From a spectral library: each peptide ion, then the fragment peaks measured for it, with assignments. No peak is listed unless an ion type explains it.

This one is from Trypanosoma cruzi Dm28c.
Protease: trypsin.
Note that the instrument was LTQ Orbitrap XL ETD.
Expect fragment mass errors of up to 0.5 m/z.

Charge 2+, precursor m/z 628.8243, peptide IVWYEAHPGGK
- 213.2   689 b2
- 358.2   3122 y4
- 359.3   598 y4 M+1
- 399.3   826 b3
- 477.2   363 y5-H2O
- 495.3   1054 y5
- 522.9   9999 y9^2+
- 534.3   393 a4
- 562.4   412 b4
- 566.3   2505 y6
- 567.3   928 y6 M+1
- 572.4   2724 y10^2+
- 677.3   497 y7-H2O
- 695.3   3982 y7
- 696.3   1349 y7 M+1
- 762.5   645 b6
- 858.4   4941 y8
- 859.4   1492 y8 M+1
- 871.4   487 a7
- 899.4   2279 b7
- 900.4   679 b7 M+1
- 1044.5   5566 y9
- 1045.5   2457 y9 M+1
Confidence in the match: 0.99

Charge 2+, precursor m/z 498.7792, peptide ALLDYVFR
- 157.0   1294 y1-H2O or a2
- 175.1   328 y1
- 185.1   2351 b2
- 298.2   1007 b3
- 322.2   1979 y2
- 406.9   3054 y6^2+
- 413.3   1525 b4
- 421.3   2012 y3
- 422.2   478 y3 M+1
- 463.3   2174 y7^2+
- 548.3   277 a5
- 576.4   1371 b5
- 577.3   414 b5 M+1
- 584.3   3222 y4
- 585.3   1031 y4 M+1
- 675.3   1265 b6
- 699.4   6879 y5
- 700.4   2619 y5 M+1
- 812.5   9999 y6
- 813.4   4121 y6 M+1
- 822.5   286 b7
Confidence in the match: 0.99

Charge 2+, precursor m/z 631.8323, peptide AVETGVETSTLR
- 300.2   2821 b3
- 389.2   2333 y3
- 476.2   5537 y4
- 547.0   6486 y10^2+
- 557.2   5952 b6
- 558.3   2305 b6 M+1
- 577.4   3260 y5
- 706.4   9999 y6
- 707.4   4547 y6 M+1
- 805.5   4192 y7
- 862.5   4509 y8
- 963.5   3583 y9
- 1092.6   3051 y10
Confidence in the match: 0.99

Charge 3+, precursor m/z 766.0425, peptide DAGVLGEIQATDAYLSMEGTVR
- 375.3   1556 y3
- 432.3   4296 y4
- 433.2   1445 y4 M+1
- 456.2   2130 b5
- 561.4   5371 y5
- 562.3   1716 y5 M+1
- 642.4   1824 b7
- 692.4   5737 y6
- 693.5   2112 y6 M+1
- 703.1   5805 b14^2+
- 779.4   9999 y7
- 780.5   3327 y7 M+1
- 803.1   1572 b16^2+
- 883.5   1765 b9
- 892.5   3298 y8
- 921.1   4660 y17^2+
- 933.0   3122 b18^2+
- 954.4   1993 b10
- 977.6   7831 y18^2+
- 1012.2   2430 b20^2+
- 1052.7   4382 b21-H2O^2+
- 1241.7   3728 y11 or b13
Confidence in the match: 0.99